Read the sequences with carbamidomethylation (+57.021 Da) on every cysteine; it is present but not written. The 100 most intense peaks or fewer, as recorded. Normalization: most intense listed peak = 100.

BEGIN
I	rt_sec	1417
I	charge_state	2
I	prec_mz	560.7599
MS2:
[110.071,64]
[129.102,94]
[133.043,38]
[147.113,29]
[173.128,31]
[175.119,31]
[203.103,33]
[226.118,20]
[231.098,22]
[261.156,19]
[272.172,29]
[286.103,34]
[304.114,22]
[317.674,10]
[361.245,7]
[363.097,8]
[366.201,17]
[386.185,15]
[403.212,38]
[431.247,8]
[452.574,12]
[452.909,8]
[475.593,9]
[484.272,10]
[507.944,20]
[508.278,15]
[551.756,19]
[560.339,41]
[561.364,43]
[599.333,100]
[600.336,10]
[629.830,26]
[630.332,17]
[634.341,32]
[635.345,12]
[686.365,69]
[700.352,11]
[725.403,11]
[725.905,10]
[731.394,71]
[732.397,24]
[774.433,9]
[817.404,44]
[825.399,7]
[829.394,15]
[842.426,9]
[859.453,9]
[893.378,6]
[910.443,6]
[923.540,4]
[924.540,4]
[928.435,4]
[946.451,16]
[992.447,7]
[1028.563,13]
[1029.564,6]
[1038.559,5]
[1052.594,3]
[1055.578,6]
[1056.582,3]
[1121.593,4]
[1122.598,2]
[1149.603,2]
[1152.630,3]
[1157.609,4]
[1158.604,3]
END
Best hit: SSEMSPVPMR
Conf.: 99%
PTMs: none
Chemical formula: C45H77N13O16S2
Error: -0.0 ppm
Intensity explained: 31%
Bonds covered: 6 of 9
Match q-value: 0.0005
Species: Homo sapiens
Precursor neutral mass: 1119.505 Da
Fragment annotation: 175.119 y1+, 286.103 b3-H2O+, 304.114 b3+, 386.185 y3-NH3+, 403.212 y3+, 484.272 y4-H2O+, 551.756 parent-H2O++, 599.333 y5+, 600.336 y5+ iso1, 686.365 y6+, 817.404 y7+, 928.435 y8-H2O+, 946.451 y8+

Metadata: The sample analysed here came from Homo sapiens. Digestion enzyme: trypsin. Ion dissociation was performed by HCD.